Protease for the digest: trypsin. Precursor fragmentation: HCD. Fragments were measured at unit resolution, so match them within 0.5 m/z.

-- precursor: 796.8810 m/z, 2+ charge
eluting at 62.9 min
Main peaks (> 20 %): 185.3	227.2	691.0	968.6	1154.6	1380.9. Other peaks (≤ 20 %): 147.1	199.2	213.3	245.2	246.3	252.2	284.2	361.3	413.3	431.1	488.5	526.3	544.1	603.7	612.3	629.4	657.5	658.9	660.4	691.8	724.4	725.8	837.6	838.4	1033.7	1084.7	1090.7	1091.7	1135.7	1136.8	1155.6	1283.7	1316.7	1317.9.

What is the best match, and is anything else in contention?
VIPEGEMLSM(ox)EDVK - high

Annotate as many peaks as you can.
147.1 = y(1), 185.3 = a(2), 213.3 = b(2), 246.3 = y(2), 361.3 = y(3), 691.0 = y(12)++, 724.4 = y(6), 837.6 = y(7), 968.6 = y(8), 1154.6 = y(10), 1155.6 = y(10) isotope, 1283.7 = y(11), 1380.9 = y(12)